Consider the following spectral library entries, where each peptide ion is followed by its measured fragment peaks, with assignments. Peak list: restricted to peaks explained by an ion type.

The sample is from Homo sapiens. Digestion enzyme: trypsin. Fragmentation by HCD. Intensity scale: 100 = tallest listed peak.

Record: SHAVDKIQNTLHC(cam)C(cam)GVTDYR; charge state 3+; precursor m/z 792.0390
101.07  8 <imm. Q>; 110.07  42 <imm. H>; 112.09  3 <imm. R-NH3>; 136.08  28 <imm. Y>; 143.12  3 <int. AV-CO>; 171.11  3 <int. AV>
173.13  3 <int. VT-CO>; 175.12  24 <y1>; 197.10  13 <a2>; 197.13  3 <int. TL-H2O>; 201.12  4 <int. VT>; 207.09  6 <b2-H2O>
209.10  3 <int. HA>; 215.14  3 <int. TL>; 216.10  3 <int. NT>; 225.10  86 <b2>; 242.15  5 <int. IQ>; 244.13  8 <int. DK>
278.12  8 <b3-H2O>; 296.13  51 <b3>; 321.16  9 <y2-NH3>; 338.18  100 <y2>; 395.20  8 <b4>; 510.23  6 <b5>
554.26  2 <y4>; 638.32  3 <b6>; 710.34  9 <y6>; 870.37  9 <y7>; 1030.40  17 <y8>; 1167.48  16 <y9>
1381.60  3 <y11>
Certainty: high, 99%

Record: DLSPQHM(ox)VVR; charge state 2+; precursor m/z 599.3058
101.07  9 <imm. Q>; 110.07  9 <imm. H>; 157.10  4 <int. SP-CO>; 175.12  26 <y1>; 185.09  3 <int. SP>; 198.12  2 <int. PQ-CO>
201.12  100 <a2>; 226.12  24 <int. PQ>; 229.12  60 <b2>; 274.19  4 <y2>; 288.16  3 <a3>; 297.18  7 <y5-CH4SO 2+>
298.14  3 <b3-H2O>; 316.15  15 <b3>; 329.18  8 <y5 2+>; 373.26  7 <y3>; 384.70  8 <y6-NH3 2+>; 393.21  7 <y6 2+>
409.74  48 <y7-CH4SO 2+>; 441.74  96 <y7 2+>; 453.25  41 <y8-CH4SO 2+>; 456.29  12 <y4-CH4SO>; 476.24  3 <y8-H2O 2+>; 485.25  53 <y8 2+>
509.80  6 <y9-CH4SO 2+>; 520.29  9 <y4>; 532.79  3 <y9-H2O 2+>; 541.79  3 <y9 2+>; 567.31  32 <prec-CH4SO 2+>; 590.30  8 <prec-H2O 2+>
593.35  24 <y5-CH4SO>; 657.35  34 <y5>; 721.41  7 <y6-CH4SO>; 768.38  2 <y6-NH3>; 785.41  9 <y6>; 818.46  59 <y7-CH4SO>
865.43  2 <y7-NH3>; 882.46  45 <y7>; 905.50  16 <y8-CH4SO>; 969.50  18 <y8>
Certainty: high, 99%

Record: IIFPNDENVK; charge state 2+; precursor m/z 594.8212
120.08  32 <imm. F>; 129.10  2 <y1-H2O>; 130.09  1 <y1-NH3>; 147.11  4 <y1>; 199.18  100 <a2>; 212.10  3 <int. PN>
217.14  4 <int. FP-CO>; 227.18  63 <b2>; 230.08  1 <int. ND>; 245.13  2 <int. FP>; 327.13  10 <int. PND>; 359.12  4 <int. NDE>
360.22  6 <y3>; 374.25  3 <b3>; 399.69  4 <y7-NH3 2+>; 408.20  45 <y7 2+>; 456.18  7 <int. PNDE>; 481.74  34 <y8 2+>
489.27  8 <y4>; 570.22  10 <int. PNDEN>; 604.30  8 <y5>; 669.29  12 <int. PNDENV>; 701.31  2 <y6-NH3>; 718.35  18 <y6>
815.40  94 <y7>; 945.43  4 <y8-NH3>; 962.47  56 <y8>
Certainty: high, 99%

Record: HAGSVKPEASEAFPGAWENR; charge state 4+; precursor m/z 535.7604
102.06  8 <imm. E>; 110.07  33 <imm. H>; 120.08  100 <imm. F>; 127.09  7 <int. PG-CO>; 155.08  24 <int. PG>; 158.09  5 <y1-NH3>
159.09  13 <imm. W>; 175.12  17 <y1>; 181.11  10 <a2>; 199.11  7 <int. PE-CO>; 209.10  28 <b2>; 217.08  5 <int. SE>
226.12  12 <int. PGA>; 227.10  16 <int. PE>; 272.14  6 <y2-NH3>; 288.12  4 <int. EAS>; 289.16  19 <y2>; 294.13  5 <y4-NH3 2+>
298.14  14 <int. PEA>; 415.20  25 <y7 2+>; 418.20  13 <y3>; 434.21  9 <b5-H2O>; 452.23  9 <b5>; 573.78  6 <b12-H2O 2+>
580.32  7 <b6>; 582.79  10 <b12 2+>; 604.28  23 <y4>; 675.32  17 <y5>; 732.34  47 <y6>; 829.39  31 <y7>
Certainty: high, 99%